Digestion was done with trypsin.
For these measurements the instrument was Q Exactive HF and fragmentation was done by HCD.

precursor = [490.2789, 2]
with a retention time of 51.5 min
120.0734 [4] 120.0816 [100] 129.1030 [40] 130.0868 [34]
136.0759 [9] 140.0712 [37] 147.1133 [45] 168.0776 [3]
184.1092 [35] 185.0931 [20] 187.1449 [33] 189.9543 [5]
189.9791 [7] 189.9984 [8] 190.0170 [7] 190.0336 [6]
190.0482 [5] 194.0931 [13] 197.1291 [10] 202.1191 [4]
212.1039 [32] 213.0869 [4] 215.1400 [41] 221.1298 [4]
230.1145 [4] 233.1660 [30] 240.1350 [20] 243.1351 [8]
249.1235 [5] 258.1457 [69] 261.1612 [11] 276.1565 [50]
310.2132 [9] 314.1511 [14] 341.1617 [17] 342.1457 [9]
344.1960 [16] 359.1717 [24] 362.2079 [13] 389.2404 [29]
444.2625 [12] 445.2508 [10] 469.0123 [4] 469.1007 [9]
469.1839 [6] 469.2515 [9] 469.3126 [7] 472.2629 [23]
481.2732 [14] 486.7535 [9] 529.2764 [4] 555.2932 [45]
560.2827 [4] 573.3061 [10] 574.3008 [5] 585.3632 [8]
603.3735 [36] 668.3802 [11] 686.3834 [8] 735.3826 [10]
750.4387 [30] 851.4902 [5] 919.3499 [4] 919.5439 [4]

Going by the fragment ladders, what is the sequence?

The 2+ precursor at m/z 490.2789 corresponds to a neutral mass of 978.543 Da.

y ladder (C-terminus first), start = water + proton (19.018):
y1 147.1133: +128.0955 = K
y2 276.1565: +129.0432 = E
y3 389.2404: +113.0839 = L/I
y5 603.3735: +214.1331 = a gap, perhaps L/I + T
y6 750.4387: +147.0652 = F
y7 851.4902: +101.0515 = T
From the last y ion to the whole peptide (MH+): 128.06 = Q

Partial sequence: QTF[gap 214.1331]LEK. Leu and Ile weigh the same, so both are written L.

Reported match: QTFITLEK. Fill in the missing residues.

214.1331 Da is IT, whose residues add up to 214.132.
The whole peptide comes to 978.539 Da, against 978.543 measured.

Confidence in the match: confident
Matched peaks: y1 = 147.1133; y2 = 276.1565; y3 = 389.2404; y5 = 603.3735; y6 = 750.4387; y7 = 851.4902; b2 = 230.1145; y1-18 = 129.1030; y1-17 = 130.0868; y2-18 = 258.1457; y5-18 = 585.3632; b2-18 = 212.1039; b2-17 = 213.0869; b3-18 = 359.1717; b5-18 = 573.3061; b6-18 = 686.3834; a2 = 202.1191; prec-18(2+) = 481.2732; int. IT-28 = 187.1449; int. IT-18 = 197.1291; int. IT = 215.1400; int. TF-28 = 221.1298; int. FI-28 = 233.1660; int. LE = 243.1351; int. TF = 249.1235; int. FI = 261.1612; int. TFI-18 = 344.1960; int. TFI = 362.2079; imm. F = 120.0816